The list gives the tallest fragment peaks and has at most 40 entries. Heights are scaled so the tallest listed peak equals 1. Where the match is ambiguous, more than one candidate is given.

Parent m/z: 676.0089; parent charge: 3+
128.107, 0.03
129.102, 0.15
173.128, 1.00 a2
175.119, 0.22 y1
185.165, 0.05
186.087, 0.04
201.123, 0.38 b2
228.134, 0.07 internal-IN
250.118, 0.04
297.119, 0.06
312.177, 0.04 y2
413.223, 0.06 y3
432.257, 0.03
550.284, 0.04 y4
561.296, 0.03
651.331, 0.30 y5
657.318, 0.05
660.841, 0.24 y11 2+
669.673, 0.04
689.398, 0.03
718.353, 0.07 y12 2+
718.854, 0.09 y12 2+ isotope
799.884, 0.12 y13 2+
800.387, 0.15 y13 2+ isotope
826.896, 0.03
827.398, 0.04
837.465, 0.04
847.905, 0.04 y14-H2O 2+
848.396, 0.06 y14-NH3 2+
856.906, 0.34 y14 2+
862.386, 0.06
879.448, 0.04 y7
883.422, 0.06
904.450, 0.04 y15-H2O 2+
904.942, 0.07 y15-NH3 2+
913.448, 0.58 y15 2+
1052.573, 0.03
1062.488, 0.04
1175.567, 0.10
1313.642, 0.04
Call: TVINYDVARDIDTHTHR
Conf.: near certain, 99%
Chemical formula: C86H136N28O29 | Precursor error: +1.0 ppm | Source protein: ATP-dependent RNA helicase DDX42 (DDX42, Q86XP3) | Taxon: Homo sapiens | Neutral mass: 2025.005 Da | Stretches of unproven order: T1-V2, V7-D10, I11-D12

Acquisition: Biological source: Homo sapiens. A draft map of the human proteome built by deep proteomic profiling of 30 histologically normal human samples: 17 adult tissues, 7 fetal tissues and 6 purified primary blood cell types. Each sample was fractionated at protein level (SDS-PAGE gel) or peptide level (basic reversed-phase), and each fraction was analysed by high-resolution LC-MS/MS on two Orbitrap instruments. Digestion: trypsin. The fragments were produced by HCD.